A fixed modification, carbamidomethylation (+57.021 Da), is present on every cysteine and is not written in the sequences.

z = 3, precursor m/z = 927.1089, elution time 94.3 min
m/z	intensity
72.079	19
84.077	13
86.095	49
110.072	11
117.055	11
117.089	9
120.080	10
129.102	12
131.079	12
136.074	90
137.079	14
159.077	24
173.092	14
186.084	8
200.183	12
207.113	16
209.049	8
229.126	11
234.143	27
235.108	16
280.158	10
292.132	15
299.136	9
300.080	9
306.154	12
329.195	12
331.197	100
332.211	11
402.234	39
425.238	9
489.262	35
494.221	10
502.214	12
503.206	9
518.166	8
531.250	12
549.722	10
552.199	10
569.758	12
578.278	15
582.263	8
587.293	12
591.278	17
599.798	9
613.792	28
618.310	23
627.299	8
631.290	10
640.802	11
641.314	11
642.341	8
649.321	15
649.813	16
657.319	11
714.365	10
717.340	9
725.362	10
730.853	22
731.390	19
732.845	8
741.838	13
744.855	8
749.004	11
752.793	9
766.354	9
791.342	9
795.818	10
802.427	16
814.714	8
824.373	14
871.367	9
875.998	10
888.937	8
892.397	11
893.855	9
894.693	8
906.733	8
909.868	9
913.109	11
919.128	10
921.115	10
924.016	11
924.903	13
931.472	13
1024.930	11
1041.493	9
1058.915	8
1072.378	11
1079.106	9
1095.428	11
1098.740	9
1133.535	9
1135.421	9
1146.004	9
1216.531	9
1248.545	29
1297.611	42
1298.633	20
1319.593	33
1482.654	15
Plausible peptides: {"ASLDDLAHAFNAAYADSDEALESAPSK": "very likely, 90%"}
PTMs: none
Elemental formula: C119H179N31O46
Mass error: +15.4 ppm
Explained intensity: 56%
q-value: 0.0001
Protein's organism: Haloferax mediterranei
Observed mass: 2778.305 Da
Explained peaks: 331.197: y3 | 136.074: immonium Y | 86.095: immonium L/I | 1297.611: b13 | 402.234: y4 | 489.262: y5 | 1319.593: y13 | 1248.545: y12 | 613.792: b12++ | 234.143: y2 | 159.077: b2 | 618.310: y6 | 730.853: b14++ | 731.390: y7 | 207.113: internal AY-CO | 235.108: internal AY | 802.427: y8 | 578.278: b11++ | 1482.654: y14 | 649.321: b13++ | 137.079: immonium Y isotope | 931.472: y9 | 924.903: b18++ | 741.838: y14++ | 569.758: b11-NH3++ | 129.102: y1-H2O | 502.214: b5 | 1024.930: b20++ | 640.802: b13-NH3++ | 110.072: immonium H | 714.365: y7-NH3 | 120.080: immonium F | 1041.493: b10 | 1146.004: b22++ | 766.354: b15++ | 1133.535: y11 | 1216.531: b24-NH3++

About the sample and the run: The sample derives from Haloferax mediterranei ATCC 33500. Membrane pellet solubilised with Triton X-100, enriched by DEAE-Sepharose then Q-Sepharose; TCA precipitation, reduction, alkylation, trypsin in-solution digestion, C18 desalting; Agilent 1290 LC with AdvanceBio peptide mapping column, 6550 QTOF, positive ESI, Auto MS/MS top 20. Experimental condition: strain: R-4 (ATCC 33500); material: membrane fraction (detergent micelles); genotype: wild type; treatment: anaerobic with 50 mM nitrate (denitrifying); time: 6 days anaerobic incubation; medium: 20% salt water with 0.5% yeast extract; extract: Triton X-100 solubilised membrane proteins; method: reversed-phase peptide LC, positive ESI QTOF, Auto MS/MS. Protein digestion was performed with trypsin. Acquired with CID fragmentation.